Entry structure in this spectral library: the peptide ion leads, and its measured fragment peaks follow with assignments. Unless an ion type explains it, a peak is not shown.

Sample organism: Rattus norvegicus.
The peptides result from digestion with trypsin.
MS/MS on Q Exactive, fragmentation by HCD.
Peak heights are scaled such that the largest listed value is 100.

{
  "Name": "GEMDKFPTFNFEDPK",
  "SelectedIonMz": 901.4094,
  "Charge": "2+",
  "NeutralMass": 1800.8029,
  "productMz": [147.1122, 159.0767, 187.0712, 226.1542, 244.1651, 318.1105, 375.1679, 433.1369, 561.2327, 690.2886, 708.3004, 1094.5131, 1241.5852, 1558.6462],
  "height": [18, 7, 20, 18, 100, 7, 7, 10, 7, 13, 37, 70, 26, 22],
  "assignment": ["y1", "a2", "b2", "y2-H2O", "y2", "b3", "internal MDK", "b4", "b5", "b6-H2O", "b6", "y9", "y10", "b13"]
}
Confidence: 99%

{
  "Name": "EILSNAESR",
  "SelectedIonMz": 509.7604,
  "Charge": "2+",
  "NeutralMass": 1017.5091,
  "productMz": [175.1192, 215.1394, 225.1234, 243.1348, 262.1515, 391.1978, 462.2315, 576.2727, 646.2826, 663.3044, 776.3895],
  "height": [46, 93, 15, 25, 34, 11, 18, 30, 14, 100, 95],
  "assignment": ["y1", "a2", "b2-H2O", "b2", "y2", "y3", "y4", "y5", "y6-NH3", "y6", "y7"]
}
Confidence: 99%

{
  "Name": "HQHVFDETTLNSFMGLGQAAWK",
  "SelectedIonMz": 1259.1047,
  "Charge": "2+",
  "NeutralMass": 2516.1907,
  "productMz": [147.1129, 159.0921, 209.1402, 237.1354, 248.1150, 249.0982, 266.1248, 333.1916, 365.1914, 385.1723, 403.1838, 404.2310, 474.2572, 475.2661, 499.2289, 502.2525, 603.3246, 649.3197, 660.3453, 764.3464, 773.4252, 830.4481, 893.3894, 961.4901, 994.4387, 1057.4883, 1108.5597, 1126.5309, 1190.5470, 1195.5797, 1208.5594, 1250.6042, 1309.6373, 1322.6060, 1422.6968, 1523.7502, 1539.6954, 1556.7014, 1624.7952, 1687.7356, 1744.7628, 1753.8352, 1857.8588, 1858.8518, 1868.8669, 2015.9438, 2042.9200, 2114.9902, 2252.0752],
  "height": [19, 19, 20, 23, 21, 46, 100, 47, 14, 69, 27, 38, 15, 57, 14, 72, 12, 25, 78, 48, 12, 48, 27, 32, 11, 9, 16, 18, 12, 24, 27, 13, 37, 25, 27, 26, 10, 18, 24, 16, 11, 27, 13, 19, 24, 45, 9, 29, 20],
  "assignment": ["y1", "W immonium", "internal HV-CO", "internal HV", "b2-H2O", "b2-NH3", "b2", "y2", "internal QHV", "b3-H2O", "b3", "y3", "a4", "y4", "internal HVFD", "b4", "y5", "b5", "y6", "b6", "y7", "y8", "b7", "y9", "b8", "b19++", "y10", "y20++", "b10-H2O", "y11", "b10", "parent-NH3++", "y12", "b11", "y13", "y14", "b13-NH3", "b13", "y15", "b14", "b15", "y16", "b16", "b16 M+1", "y17", "y18", "b18", "y19", "y20"]
}
Confidence: 99%

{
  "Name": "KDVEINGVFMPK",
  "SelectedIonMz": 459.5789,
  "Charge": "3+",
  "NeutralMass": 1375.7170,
  "productMz": [147.1125, 226.1182, 226.1556, 244.1652, 343.1984, 375.2050, 472.2401, 522.2725, 585.3228],
  "height": [59, 32, 17, 100, 11, 17, 23, 36, 26],
  "assignment": ["y1", "b2-H2O", "y2-H2O", "y2", "b3", "y3", "b4", "y4", "b5"]
}
Confidence: 99%

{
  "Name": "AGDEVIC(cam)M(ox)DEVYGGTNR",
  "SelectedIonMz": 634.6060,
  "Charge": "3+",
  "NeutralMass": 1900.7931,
  "productMz": [175.1192, 244.0930, 302.0988, 373.1347, 392.1130, 423.0997, 444.2103, 447.2301, 472.2024, 504.2519, 552.1415, 585.2873, 667.3156, 766.3846, 1007.3793, 1136.4252],
  "height": [28, 18, 12, 16, 7, 14, 9, 19, 22, 92, 16, 12, 100, 18, 8, 7],
  "assignment": ["y1", "b3", "internal GDE", "b4", "internal M(ox)DE", "internal C(cam)M(ox)D", "a5", "y4", "b5", "y5", "internal C(cam)M(ox)DE", "b6", "y6", "y7", "b9", "b10"]
}
Confidence: 99%